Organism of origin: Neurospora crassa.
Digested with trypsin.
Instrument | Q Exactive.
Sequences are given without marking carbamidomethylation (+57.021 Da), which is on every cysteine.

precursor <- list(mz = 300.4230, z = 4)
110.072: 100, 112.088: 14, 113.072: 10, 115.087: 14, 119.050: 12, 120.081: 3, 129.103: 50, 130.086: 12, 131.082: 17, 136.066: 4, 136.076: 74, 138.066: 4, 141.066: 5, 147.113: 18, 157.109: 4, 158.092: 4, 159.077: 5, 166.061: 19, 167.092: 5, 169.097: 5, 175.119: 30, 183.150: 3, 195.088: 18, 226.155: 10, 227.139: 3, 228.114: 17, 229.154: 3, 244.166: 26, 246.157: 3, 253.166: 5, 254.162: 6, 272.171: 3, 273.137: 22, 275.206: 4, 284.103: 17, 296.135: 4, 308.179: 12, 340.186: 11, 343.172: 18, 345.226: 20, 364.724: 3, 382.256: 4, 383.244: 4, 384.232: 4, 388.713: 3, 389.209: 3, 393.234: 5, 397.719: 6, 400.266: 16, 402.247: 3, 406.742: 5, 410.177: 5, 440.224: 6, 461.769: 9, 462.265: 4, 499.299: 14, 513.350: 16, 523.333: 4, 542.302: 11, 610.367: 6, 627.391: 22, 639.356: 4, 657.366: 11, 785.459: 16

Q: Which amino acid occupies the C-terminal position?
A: Lysine, i.e. K.

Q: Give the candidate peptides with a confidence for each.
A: LYHGTNLRPK (prob. 99%)

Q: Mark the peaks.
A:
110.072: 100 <imm(H)>, 112.088: 14 <imm(R-NH3)>, 113.072: 10 <unassigned>, 115.087: 14 <unassigned>, 119.050: 12 <unassigned>, 120.081: 3 <unassigned>, 129.103: 50 <y1-H2O>, 130.086: 12 <y1-NH3>, 131.082: 17 <internal GT-CO>, 136.066: 4 <unassigned>, 136.076: 74 <imm(Y)>, 138.066: 4 <unassigned>, 141.066: 5 <internal GT-H2O>, 147.113: 18 <y1>, 157.109: 4 <unassigned>, 158.092: 4 <unassigned>, 159.077: 5 <internal GT>, 166.061: 19 <unassigned>, 167.092: 5 <internal HG-CO>, 169.097: 5 <unassigned>, 175.119: 30 <unassigned>, 183.150: 3 <unassigned>, 195.088: 18 <internal HG>, 226.155: 10 <y2-H2O>, 227.139: 3 <y2-NH3>, 228.114: 17 <unassigned>, 229.154: 3 <unassigned>, 244.166: 26 <y2>, 246.157: 3 <unassigned>, 253.166: 5 <unassigned>, 254.162: 6 <internal RP>, 272.171: 3 <unassigned>, 273.137: 22 <unassigned>, 275.206: 4 <unassigned>, 284.103: 17 <unassigned>, 296.135: 4 <internal HGT>, 308.179: 12 <y8(3+)>, 340.186: 11 <unassigned>, 343.172: 18 <unassigned>, 345.226: 20 <unassigned>, 364.724: 3 <y6(2+)>, 382.256: 4 <y3-H2O>, 383.244: 4 <y3-NH3>, 384.232: 4 <y7-H2O(2+)>, 388.713: 3 <unassigned>, 389.209: 3 <unassigned>, 393.234: 5 <y7(2+)>, 397.719: 6 <unassigned>, 400.266: 16 <y3>, 402.247: 3 <unassigned>, 406.742: 5 <unassigned>, 410.177: 5 <internal HGTN>, 440.224: 6 <unassigned>, 461.769: 9 <y8(2+)>, 462.265: 4 <unassigned>, 499.299: 14 <unassigned>, 513.350: 16 <y4>, 523.333: 4 <unassigned>, 542.302: 11 <unassigned>, 610.367: 6 <y5-NH3>, 627.391: 22 <y5>, 639.356: 4 <unassigned>, 657.366: 11 <unassigned>, 785.459: 16 <y7>

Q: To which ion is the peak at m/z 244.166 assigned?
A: m/z 244.166 = y2; the last 2 residues (PK), charge 1+.

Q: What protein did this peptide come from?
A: Mitochondrial protein Fmp25 (NCU02267, V5IMN7), residues 377 to 386.

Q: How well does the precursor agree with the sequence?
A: The calculated m/z comes out at 300.4227, for an error of +0.9 ppm.